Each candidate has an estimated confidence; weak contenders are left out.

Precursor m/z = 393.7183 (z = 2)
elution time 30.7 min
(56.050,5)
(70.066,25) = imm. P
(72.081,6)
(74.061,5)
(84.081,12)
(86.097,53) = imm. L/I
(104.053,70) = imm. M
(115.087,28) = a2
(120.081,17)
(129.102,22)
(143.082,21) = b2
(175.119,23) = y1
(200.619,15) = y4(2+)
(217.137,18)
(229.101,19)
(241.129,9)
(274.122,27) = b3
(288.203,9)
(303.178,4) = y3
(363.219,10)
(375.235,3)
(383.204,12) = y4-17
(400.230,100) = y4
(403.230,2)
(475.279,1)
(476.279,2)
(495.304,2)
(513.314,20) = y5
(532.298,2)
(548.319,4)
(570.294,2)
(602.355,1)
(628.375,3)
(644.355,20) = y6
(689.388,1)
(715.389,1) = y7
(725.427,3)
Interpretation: AAMLPGAR - confident
Theoretical neutral mass: 785.4218 Da; Cleavages seen: 6 of 7; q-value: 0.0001; Protein: 5'-3' exoribonuclease 2 (Xrn2, Q9DBR1); Order not fixed by the main ion series: G6-A7

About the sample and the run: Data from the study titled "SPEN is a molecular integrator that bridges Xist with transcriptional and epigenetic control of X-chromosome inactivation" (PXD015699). The specimen is from Mus musculus. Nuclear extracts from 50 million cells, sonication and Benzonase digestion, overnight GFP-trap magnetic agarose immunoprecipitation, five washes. Sample details: material: nuclear extract; extract: GFP-trap immunoprecipitate. Enzyme: trypsin. Instrument: Q Exactive HF-X; fragmentation: HCD.